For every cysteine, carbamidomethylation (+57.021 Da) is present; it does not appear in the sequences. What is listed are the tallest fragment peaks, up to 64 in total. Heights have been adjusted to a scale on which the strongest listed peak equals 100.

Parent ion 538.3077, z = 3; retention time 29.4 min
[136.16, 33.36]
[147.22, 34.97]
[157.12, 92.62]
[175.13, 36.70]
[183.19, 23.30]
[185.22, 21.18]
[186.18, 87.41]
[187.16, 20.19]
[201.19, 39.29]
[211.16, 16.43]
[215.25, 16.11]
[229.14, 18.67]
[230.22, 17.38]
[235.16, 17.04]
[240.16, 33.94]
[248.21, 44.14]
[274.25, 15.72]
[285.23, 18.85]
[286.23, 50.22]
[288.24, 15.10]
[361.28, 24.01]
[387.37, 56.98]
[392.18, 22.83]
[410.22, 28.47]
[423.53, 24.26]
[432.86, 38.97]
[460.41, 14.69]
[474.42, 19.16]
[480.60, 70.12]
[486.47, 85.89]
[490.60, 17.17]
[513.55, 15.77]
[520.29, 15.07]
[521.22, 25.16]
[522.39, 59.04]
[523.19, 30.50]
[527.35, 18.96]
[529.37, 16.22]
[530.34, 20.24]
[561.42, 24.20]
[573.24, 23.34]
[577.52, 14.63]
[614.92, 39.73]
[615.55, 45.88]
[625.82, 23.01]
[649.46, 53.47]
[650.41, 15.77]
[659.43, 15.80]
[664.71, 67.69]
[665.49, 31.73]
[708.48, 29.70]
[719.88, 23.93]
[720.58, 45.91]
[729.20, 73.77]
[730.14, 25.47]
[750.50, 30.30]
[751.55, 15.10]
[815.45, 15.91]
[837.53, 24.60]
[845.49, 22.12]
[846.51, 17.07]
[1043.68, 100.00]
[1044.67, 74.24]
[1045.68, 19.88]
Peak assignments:
147.22 y_1
248.21 y_2
361.28 y_3
460.41 y_4
561.42 y_5
708.48 y_6
845.49 y_7
423.53 y_7^2
1043.68 y_9
522.39 y_9^2
614.92 y_11^2
664.71 y_12^2
729.20 y_13^2
486.47 y_13^3
157.12 b_2
286.23 b_3
513.55 y_9-18^2 or y_14-18^3
577.52 b_11^2 or y_10-18^2
1044.67 y_9 isotope
Hits:
1. GVEVGKPTHFTVLTK (secure)
Modified residues: none
Theoretical neutral mass: 1611.8984 Da
Error: +1.8 ppm
Cleavages seen: 11 of 14
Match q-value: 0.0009
Protein: Filamin-C (FLNC, Q14315)
Position in protein: 881-895
Species: Homo sapiens
Observed mass: 1611.901 Da
Specificity: one end was not made by the enzyme
Stretches of unproven order: G1-V2, G5-K6, P7-T8

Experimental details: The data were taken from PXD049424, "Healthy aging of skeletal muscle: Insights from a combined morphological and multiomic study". The analysed material came from Homo sapiens. Proteolysis was carried out with trypsin. Measured on Orbitrap Fusion Lumos (HCD). Fragment tolerance: 0.5 m/z.